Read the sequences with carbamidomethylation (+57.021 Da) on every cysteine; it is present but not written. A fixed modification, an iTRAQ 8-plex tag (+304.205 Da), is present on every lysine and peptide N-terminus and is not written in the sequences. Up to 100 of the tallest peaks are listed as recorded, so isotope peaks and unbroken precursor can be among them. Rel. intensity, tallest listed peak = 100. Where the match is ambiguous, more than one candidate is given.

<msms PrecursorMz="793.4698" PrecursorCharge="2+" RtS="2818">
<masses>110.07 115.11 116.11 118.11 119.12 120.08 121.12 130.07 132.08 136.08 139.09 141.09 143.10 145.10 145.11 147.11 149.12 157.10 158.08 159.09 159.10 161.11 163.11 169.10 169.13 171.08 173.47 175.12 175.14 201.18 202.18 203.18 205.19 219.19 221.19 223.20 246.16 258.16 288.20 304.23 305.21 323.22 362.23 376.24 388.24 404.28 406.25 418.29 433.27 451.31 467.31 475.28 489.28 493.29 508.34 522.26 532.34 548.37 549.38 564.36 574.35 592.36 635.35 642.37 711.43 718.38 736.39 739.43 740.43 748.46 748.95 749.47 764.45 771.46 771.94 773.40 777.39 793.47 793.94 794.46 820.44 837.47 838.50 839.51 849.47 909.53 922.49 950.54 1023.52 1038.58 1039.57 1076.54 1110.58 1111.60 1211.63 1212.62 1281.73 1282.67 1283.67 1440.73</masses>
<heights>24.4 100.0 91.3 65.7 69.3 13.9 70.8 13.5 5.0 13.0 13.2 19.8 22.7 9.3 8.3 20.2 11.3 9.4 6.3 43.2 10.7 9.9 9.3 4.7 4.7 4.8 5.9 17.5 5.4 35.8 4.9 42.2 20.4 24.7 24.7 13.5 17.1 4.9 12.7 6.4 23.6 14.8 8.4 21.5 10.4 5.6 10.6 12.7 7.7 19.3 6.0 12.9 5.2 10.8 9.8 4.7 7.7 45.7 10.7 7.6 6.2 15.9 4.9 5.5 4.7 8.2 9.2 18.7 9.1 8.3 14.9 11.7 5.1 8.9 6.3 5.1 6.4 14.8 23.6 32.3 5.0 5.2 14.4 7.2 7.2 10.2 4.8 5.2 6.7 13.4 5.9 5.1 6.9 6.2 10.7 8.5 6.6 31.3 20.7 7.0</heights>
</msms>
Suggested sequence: TSVFVAEPK
Confidence: 99%
PTMs: only the fixed ones
Elemental formula: C59[13C]14H120N16[15N]2O20
Monoisotopic mass: 1584.9337 Da
Precursor mass error: -5.4 ppm
Share of listed intensity explained: 41%
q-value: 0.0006
Order taken from the database: none
Annotation:
- tag reporter, 115.11
- tag reporter, 116.11
- tag reporter, 118.11
- tag reporter, 119.12
- tag reporter, 121.12
- b1+, 406.25
- y1+, 451.31
- b2-H2O+, 475.28
- y6-NH3++, 489.28
- b2+, 493.29
- y2+, 548.37
- y2+ isotope, 549.38
- a3+, 564.36
- b3-H2O+, 574.35
- b3+, 592.36
- a4+, 711.43
- b4+, 739.43
- b4+ isotope, 740.43
- y4+, 748.46
- prec++, 793.47
- b5+, 838.50
- b5+ isotope, 839.51
- b6+, 909.53
- b7+, 1038.58

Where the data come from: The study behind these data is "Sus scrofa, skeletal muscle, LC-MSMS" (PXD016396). The sample originates from Sus scrofa domesticus. Sample details: run type: fraction series; strain: Duroc x Landrace x Large White crossbred; material: longissimus dorsi skeletal muscle; multiplexed diets: control (1.31% lysine), lysine deficiency (0.83% lysine), lysine rescue, pooled reference; fraction: 14. Enzyme: trypsin. MS2 spectra: HCD, acquired on Orbitrap Fusion.